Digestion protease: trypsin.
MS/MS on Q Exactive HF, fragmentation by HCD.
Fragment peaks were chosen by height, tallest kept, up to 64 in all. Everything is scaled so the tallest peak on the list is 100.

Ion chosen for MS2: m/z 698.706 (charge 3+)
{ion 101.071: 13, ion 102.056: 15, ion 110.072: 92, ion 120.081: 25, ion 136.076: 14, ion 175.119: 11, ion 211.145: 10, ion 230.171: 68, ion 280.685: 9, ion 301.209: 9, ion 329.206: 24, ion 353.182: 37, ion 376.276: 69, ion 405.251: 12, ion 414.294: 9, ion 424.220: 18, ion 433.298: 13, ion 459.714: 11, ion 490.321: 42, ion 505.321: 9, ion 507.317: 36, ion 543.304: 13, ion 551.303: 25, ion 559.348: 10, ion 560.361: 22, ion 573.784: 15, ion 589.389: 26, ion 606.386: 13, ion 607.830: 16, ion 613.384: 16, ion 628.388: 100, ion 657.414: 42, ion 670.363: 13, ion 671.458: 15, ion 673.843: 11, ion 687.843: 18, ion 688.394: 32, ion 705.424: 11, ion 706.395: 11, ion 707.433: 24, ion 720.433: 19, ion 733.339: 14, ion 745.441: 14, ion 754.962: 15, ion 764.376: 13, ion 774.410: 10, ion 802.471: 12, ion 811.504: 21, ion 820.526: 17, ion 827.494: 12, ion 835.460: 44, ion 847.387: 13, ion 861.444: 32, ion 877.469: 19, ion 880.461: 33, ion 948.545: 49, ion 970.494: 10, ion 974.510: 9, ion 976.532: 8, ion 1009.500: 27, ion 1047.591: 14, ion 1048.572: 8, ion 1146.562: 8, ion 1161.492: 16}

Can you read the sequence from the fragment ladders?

The precursor, m/z 698.706 with charge state 3+, has neutral mass 2093.096 Da.

Beginning at water plus a proton (19.018), read the y ions from the C-terminus:
y1 376.276: +357.258 = K(+229.16)
y2 490.321: +114.045 = N
y3 589.389: +99.068 = V
y4 720.433: +131.044 = M
y5 880.461: +160.028 = C(+57.02)
y6 1009.500: +129.039 = E
y7 1146.562: +137.062 = H
Last y ion to whole peptide (MH+): 947.54 = residues left unassigned

b ladder (N-terminus first), start = proton (1.007):
b? 559.348: +558.341 = residues left unassigned
b? 688.394: +129.046 = E
b? 835.460: +147.066 = F
b? 948.545: +113.085 = L/I

Partial sequence: <558.341>EFLHEC[Carbamidomethyl]MVNK[TMT6plex]. Leu and Ile weigh the same, so both are written L.

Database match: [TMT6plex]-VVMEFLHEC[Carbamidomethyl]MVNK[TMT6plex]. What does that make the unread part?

558.341 = [TMT6plex]-VVM (calculated 558.340)
Its calculated mass is 2093.088 Da, and the precursor gives 2093.096.

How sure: almost certain
Marked peaks: 102.056 -> imm. E; 110.072 -> imm. H; 120.081 -> imm. F; 230.171 -> cleaved tag; 376.276 -> y1; 490.321 -> y2; 543.304 -> b7++; 559.348 -> b3; 573.784 -> y7++; 589.389 -> y3; 607.830 -> b8++; 687.843 -> b9++; 688.394 -> b4; 720.433 -> y4; 835.460 -> b5; 880.461 -> y5; 948.545 -> b6; 1009.500 -> y6; 1146.562 -> y7